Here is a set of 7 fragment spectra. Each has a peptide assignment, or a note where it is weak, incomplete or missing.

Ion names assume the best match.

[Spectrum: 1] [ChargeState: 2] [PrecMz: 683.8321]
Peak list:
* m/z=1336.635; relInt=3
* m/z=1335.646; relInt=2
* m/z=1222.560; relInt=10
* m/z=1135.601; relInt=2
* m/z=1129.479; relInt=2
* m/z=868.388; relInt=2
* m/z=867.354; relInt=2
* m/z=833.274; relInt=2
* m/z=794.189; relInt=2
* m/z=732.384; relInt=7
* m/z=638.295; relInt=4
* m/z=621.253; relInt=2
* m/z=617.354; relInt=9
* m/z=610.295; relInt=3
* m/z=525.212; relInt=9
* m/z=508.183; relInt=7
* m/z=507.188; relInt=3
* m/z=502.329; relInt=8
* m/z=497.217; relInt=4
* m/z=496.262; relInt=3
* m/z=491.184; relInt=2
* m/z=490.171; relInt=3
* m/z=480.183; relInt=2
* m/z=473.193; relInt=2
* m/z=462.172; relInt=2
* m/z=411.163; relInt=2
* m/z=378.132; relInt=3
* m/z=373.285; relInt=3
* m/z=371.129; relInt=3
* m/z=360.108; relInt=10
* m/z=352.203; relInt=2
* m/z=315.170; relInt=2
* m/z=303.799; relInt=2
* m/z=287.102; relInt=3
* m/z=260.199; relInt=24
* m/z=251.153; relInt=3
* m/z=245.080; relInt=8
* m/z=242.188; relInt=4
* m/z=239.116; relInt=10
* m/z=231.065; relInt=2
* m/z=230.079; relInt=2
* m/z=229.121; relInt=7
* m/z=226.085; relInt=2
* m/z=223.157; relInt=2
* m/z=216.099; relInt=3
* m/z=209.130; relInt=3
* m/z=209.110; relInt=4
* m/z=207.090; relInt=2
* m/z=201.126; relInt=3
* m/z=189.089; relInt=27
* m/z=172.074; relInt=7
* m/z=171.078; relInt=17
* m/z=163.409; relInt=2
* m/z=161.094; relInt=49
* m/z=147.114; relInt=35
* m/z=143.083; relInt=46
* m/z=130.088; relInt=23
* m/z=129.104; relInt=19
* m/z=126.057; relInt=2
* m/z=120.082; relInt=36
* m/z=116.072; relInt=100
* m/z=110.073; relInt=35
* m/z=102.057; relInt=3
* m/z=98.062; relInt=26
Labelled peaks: y1 +K (147.114); y2 +L (260.199); y3 +L (373.285); y4 +E (502.329); y5 +N[Deamidated] (617.354); y6 +D (732.384); y1-H2O (129.104); y1-NH3 (130.088); y2-H2O (242.188); imm. E (102.057)
Best candidate: NKDNYDN[Deamidated]ELLK
Est. probability: 0.95
Close rivals: none found
Molecular formula: C58H91N15O23
Mass error: +6.2 ppm

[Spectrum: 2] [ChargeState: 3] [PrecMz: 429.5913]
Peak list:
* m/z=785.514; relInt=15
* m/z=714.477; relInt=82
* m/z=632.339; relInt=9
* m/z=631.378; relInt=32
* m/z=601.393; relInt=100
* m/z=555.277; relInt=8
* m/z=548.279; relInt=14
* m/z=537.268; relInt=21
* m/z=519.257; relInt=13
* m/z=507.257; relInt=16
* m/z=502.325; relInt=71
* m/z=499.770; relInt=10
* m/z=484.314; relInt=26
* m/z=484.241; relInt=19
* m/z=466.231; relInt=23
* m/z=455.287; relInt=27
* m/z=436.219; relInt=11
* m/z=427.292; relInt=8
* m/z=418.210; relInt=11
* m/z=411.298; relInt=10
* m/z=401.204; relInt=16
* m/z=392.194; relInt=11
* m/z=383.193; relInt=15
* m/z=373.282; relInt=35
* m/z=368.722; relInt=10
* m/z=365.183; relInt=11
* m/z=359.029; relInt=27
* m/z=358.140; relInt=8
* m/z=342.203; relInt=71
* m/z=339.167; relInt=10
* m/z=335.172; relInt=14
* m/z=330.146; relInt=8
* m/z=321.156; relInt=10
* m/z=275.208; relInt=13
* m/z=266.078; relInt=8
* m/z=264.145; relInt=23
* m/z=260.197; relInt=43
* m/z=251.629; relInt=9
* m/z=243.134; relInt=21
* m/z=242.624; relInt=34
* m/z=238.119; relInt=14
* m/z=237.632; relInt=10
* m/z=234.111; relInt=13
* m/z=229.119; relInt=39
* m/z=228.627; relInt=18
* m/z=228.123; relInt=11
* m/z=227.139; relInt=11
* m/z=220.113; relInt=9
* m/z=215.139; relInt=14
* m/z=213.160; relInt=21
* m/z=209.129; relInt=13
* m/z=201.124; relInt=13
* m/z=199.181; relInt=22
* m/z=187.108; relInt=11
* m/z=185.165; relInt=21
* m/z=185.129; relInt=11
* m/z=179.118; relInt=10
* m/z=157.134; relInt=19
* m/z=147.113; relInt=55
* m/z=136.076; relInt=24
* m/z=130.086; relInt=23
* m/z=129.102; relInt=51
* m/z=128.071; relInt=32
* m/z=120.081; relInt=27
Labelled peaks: y1 +K (147.113); y2 +I (260.197); y3 +L (373.282); y5 +DI (601.393); y6 +I (714.477); b7²⁺ (401.204); y1-H2O (129.102); y1-NH3 (130.086); b5-H2O (555.277); b7-H2O²⁺ (392.194); internal IDI (342.203); internal IDIL (455.287)
Best candidate: LKSEN[Deamidated]IDILIK
Est. probability: 0.99
Close rivals: none found
Molecular formula: C58H103N13O19
Mass error: +2.1 ppm

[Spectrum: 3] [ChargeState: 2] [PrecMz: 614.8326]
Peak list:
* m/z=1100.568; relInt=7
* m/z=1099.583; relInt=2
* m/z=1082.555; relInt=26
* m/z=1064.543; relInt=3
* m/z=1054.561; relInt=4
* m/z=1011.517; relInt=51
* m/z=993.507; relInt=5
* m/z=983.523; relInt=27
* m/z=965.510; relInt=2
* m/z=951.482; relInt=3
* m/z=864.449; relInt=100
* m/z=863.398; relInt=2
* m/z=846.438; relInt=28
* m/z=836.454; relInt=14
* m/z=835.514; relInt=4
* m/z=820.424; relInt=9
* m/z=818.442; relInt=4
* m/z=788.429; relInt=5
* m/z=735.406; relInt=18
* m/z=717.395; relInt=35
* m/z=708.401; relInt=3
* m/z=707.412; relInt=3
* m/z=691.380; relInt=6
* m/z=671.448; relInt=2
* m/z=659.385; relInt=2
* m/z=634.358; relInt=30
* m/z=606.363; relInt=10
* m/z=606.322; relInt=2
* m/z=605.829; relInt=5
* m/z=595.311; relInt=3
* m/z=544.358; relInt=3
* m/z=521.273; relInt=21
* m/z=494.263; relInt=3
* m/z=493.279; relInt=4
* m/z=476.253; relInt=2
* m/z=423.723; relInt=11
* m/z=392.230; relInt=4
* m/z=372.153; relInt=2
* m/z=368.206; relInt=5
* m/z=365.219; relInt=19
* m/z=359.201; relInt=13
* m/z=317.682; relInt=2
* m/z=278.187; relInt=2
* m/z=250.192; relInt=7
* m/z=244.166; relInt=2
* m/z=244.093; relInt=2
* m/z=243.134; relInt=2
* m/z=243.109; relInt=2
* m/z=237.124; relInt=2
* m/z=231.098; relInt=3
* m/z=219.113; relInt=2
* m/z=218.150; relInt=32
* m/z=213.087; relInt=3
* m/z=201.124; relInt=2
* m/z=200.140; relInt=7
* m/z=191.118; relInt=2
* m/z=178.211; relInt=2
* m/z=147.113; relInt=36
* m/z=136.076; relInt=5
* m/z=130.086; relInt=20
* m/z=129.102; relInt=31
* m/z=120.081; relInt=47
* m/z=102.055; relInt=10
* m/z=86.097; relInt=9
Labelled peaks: y1 +K (147.113); y5 (595.311); y6 +L (708.401); y7 +Q (836.454); y9 +YT (1100.568); b4 (521.273); b5 +L (634.358); b5²⁺ (317.682); b9 (1082.555); y1-H2O (129.102); y1-NH3 (130.086); y7-H2O (818.442); b9-H2O (1064.543); a3 (365.219); a4 (493.279); a5 (606.363); a9 (1054.561); prec-H2O²⁺ (605.829); prec-NH3²⁺ (606.322); imm. L/I (86.097); imm. Y (136.076)
Best candidate: KYTQLSTM[Oxidation]LK
Est. probability: 0.95
Close rivals: KYTQLTSM[Oxidation]LK (0.05)
The peaks leave doubt about the order of one residue pair.
Molecular formula: C54H93N13O17S
Mass error: -2.2 ppm

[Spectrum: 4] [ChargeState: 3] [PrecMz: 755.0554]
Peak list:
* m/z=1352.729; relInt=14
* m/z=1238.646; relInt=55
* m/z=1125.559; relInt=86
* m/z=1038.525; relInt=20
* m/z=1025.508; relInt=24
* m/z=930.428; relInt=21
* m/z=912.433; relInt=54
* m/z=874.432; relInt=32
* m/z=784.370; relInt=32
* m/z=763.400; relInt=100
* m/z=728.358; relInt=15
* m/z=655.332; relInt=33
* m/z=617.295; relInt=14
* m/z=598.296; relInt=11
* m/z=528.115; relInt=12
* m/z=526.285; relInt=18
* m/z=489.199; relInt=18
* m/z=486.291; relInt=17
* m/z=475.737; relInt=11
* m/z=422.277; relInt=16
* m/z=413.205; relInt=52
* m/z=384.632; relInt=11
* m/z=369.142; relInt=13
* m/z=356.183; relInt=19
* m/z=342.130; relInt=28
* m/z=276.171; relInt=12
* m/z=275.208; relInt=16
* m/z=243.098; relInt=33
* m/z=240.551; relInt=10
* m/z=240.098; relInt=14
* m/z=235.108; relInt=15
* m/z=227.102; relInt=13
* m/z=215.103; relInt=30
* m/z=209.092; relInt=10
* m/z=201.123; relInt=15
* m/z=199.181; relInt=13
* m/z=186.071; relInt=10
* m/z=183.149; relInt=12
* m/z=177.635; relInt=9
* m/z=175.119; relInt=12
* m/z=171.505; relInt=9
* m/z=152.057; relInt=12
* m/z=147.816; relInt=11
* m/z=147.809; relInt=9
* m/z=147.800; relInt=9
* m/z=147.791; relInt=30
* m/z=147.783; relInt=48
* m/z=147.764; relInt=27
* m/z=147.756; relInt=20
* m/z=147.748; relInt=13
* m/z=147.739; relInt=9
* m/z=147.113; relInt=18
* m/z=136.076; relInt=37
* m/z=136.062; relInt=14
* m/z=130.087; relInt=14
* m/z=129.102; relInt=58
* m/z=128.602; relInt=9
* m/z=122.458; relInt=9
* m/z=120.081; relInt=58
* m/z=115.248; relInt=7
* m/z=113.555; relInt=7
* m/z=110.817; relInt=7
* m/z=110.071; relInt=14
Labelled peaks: -
Best candidate: none found

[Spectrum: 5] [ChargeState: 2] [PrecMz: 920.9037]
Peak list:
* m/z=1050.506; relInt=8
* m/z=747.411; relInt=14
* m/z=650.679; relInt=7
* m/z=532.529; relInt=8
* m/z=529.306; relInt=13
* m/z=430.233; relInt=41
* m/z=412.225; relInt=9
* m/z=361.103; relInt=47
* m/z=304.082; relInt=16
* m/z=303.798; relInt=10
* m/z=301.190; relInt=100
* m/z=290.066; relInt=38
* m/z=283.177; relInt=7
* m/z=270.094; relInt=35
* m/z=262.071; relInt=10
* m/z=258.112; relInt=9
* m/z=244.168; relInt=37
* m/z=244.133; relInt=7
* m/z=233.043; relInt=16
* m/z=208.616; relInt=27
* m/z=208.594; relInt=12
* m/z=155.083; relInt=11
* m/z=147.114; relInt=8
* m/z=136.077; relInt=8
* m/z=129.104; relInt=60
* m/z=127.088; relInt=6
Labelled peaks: -
Best candidate: not identified

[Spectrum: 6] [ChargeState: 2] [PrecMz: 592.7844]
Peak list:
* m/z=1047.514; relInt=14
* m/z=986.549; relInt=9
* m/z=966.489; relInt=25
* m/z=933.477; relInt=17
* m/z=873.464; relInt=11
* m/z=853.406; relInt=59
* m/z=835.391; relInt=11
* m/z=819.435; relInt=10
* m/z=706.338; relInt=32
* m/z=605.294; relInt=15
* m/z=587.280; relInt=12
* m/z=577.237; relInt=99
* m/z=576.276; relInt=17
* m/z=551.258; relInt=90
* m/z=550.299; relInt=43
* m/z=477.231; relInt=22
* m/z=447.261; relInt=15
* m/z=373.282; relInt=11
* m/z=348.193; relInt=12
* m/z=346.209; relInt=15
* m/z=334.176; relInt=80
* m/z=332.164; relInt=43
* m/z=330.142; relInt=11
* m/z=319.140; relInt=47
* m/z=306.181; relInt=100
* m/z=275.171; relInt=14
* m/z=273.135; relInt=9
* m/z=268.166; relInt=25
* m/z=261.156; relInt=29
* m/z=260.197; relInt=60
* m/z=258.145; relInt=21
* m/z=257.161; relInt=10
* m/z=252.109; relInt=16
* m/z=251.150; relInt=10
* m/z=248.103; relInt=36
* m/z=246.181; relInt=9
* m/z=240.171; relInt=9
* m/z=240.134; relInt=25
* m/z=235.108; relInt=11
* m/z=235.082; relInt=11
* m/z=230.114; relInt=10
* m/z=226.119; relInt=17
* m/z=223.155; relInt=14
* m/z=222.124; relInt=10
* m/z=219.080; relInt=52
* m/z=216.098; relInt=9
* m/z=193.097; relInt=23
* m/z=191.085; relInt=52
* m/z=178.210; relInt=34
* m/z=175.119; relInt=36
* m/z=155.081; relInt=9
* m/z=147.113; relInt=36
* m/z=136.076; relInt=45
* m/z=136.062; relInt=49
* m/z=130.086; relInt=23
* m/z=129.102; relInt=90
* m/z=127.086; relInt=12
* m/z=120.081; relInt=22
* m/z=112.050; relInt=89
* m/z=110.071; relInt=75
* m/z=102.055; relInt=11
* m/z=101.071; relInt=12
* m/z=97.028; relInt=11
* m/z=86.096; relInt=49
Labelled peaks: y1 +K (147.113); y2 +N (261.156); y4 +SE (477.231); y5 +Q (605.294); y6 +T (706.338); y7 +F (853.406); y8 +I (966.489); b2 +M[Oxidation]A (219.080); b3 +I (332.164); y1-H2O (129.102); y1-NH3 (130.086); y5-H2O (587.280); y7-H2O (835.391); b2-CH4SO (155.081); b3-CH4SO (268.166); a2 (191.085); imm. L/I (86.096); imm. Q (101.071); imm. E (102.055); imm. F (120.081)
Best candidate: M[Oxidation]AIFTQSENK
Est. probability: 0.99
Close rivals: none found
Molecular formula: C50H81N13O18S
Mass error: -0.1 ppm

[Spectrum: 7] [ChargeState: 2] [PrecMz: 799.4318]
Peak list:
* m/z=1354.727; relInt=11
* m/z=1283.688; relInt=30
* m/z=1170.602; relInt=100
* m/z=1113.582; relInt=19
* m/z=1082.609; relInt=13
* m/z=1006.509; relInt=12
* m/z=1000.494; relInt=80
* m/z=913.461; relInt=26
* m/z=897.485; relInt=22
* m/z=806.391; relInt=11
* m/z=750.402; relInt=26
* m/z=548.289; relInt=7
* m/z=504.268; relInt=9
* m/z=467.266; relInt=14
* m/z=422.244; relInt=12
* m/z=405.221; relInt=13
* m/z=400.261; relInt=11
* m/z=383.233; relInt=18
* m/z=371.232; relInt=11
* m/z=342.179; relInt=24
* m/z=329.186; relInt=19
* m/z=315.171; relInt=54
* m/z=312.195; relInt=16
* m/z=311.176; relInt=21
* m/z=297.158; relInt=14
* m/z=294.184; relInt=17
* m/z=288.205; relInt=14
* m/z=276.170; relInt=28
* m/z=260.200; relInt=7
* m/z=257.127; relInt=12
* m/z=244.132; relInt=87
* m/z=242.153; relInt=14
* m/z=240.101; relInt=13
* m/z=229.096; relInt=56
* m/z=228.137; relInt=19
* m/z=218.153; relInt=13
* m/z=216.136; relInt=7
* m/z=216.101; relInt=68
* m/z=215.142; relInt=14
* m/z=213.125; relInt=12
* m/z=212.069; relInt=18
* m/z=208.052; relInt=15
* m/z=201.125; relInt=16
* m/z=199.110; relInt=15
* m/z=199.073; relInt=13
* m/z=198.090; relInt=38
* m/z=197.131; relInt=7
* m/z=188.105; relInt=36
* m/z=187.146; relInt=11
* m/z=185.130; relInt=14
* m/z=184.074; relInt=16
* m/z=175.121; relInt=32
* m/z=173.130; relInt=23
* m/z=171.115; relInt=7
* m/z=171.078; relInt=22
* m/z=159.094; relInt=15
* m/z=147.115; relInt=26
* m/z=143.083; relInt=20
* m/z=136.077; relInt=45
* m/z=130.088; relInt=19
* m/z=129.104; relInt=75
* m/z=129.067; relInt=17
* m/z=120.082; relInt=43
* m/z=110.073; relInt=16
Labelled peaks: y1 +K (147.115); y2 +A (218.153); y7 (750.402); y8 +Y (913.461); y9 +S (1000.494); y10 +I (1113.582); b1 +[Acetyl]-K (171.115); b2 +G (228.137); y1-H2O (129.104); y1-NH3 (130.088); y2-NH3 (201.125); y10-H2O²⁺ (548.289); b4-H2O (467.266); a3 (329.186); internal GEK-H2O (297.158); internal GEK (315.171); internal EKI (371.232); imm. F (120.082); imm. Y (136.077)
Best candidate: [Acetyl]-KGEKISYSGIFQAK
Est. probability: 0.90
Close rivals: KGEK[Acetyl]ISYSGIFQAK (0.05)
Localization is not certain.
Molecular formula: C73H116N18O22
Mass error: -1.3 ppm

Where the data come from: Sample species: Borreliella burgdorferi. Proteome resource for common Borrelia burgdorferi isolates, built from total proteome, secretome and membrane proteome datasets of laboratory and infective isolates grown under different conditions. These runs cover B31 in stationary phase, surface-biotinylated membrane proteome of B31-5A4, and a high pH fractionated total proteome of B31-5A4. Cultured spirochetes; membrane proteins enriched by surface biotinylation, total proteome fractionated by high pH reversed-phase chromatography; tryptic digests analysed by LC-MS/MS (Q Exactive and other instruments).